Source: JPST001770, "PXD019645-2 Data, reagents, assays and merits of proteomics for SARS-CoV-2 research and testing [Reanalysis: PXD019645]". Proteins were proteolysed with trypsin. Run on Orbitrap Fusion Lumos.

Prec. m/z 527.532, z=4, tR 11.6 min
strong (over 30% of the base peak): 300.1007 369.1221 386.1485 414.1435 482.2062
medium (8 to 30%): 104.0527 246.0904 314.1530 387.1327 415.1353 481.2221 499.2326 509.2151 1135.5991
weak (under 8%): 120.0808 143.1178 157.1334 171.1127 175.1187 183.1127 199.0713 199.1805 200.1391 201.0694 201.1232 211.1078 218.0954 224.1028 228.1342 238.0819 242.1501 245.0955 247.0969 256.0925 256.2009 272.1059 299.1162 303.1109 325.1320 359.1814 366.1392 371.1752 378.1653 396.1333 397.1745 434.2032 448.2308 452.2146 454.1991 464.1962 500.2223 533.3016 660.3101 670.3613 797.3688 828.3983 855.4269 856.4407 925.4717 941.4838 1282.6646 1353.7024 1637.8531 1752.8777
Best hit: VAAIDNGLAFPLKHPDSWR
Conf.: 90%
Close rivals: none
PTMs: none; Intensity explained: 8%; Bonds covered: 12 of 18; Measured neutral mass: 2106.099 Da
Peak annotations: y1 (175.1187), y3 (448.2308), y5 (660.3101), y6 (797.3688), y7 (925.4717), y9 (1135.5991), y10 (1282.6646), y11 (1353.7024), y14 (1637.8531), y15 (1752.8777), b2 (171.1127), b3 (242.1501), a2 (143.1178), immonium F (120.0808)